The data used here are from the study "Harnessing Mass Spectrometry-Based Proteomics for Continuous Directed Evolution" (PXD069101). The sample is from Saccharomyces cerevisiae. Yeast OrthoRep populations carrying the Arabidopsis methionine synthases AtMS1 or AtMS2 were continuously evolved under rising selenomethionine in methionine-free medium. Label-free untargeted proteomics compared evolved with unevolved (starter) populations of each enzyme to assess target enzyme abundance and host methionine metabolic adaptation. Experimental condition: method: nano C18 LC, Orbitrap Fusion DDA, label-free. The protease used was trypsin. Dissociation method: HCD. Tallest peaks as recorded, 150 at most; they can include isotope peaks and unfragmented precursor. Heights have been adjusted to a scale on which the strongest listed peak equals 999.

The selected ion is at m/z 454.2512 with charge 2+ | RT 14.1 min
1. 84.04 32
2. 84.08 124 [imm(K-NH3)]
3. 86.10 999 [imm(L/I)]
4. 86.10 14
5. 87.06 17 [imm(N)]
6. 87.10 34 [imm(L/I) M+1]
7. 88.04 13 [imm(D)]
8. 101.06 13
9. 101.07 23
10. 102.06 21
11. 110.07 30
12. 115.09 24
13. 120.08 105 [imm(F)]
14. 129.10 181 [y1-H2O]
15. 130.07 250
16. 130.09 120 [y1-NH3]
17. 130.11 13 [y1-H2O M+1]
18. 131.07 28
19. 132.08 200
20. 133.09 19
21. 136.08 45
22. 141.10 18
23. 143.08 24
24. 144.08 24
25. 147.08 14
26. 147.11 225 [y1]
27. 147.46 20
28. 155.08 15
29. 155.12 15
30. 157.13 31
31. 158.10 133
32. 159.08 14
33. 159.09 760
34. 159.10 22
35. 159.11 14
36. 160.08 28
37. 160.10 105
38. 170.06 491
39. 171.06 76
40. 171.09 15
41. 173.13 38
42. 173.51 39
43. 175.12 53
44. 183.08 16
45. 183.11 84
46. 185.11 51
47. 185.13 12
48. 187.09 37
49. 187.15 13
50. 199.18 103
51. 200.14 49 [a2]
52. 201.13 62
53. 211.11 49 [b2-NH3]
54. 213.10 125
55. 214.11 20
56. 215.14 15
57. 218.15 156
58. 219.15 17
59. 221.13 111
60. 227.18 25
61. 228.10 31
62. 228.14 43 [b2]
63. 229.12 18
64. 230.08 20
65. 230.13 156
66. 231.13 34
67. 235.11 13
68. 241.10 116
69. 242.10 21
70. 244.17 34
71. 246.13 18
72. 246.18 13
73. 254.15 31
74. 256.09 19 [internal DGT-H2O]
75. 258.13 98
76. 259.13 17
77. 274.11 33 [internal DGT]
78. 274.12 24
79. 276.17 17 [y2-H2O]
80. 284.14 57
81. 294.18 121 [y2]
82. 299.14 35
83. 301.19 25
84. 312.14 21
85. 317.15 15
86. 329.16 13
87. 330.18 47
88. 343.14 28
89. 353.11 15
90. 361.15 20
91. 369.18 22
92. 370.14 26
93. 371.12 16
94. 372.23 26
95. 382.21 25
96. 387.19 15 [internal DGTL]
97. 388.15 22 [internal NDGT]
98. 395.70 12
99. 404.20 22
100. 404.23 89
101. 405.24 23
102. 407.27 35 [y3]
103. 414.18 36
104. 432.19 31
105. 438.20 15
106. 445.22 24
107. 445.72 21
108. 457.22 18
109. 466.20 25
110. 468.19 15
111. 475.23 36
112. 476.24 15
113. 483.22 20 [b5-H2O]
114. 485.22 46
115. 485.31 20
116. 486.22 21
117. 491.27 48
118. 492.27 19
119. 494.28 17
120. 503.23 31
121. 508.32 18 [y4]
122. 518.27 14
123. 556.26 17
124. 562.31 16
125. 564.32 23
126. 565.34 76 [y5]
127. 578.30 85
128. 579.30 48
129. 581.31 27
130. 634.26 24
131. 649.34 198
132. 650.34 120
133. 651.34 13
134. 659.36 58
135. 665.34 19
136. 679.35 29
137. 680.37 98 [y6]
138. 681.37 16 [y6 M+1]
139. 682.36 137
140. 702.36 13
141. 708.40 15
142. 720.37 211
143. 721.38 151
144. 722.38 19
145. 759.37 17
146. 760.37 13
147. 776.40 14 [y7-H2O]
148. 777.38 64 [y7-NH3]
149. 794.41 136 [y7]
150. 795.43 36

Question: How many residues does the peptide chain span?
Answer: Its length is 8 residues.

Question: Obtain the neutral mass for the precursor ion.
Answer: Mass (neutral) 906.488 Da, computed as (m/z − 1.00728) × 2.

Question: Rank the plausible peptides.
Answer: LNDGTLFK
Probability: 99%

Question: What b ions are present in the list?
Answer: b2.

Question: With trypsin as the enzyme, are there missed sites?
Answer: No.

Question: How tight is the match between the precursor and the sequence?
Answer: The error is +7.4 ppm, given a calculated m/z of 454.2478.

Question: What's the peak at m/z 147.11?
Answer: Peak at m/z 147.11, assigned y1: the last residue (K), charge 1+.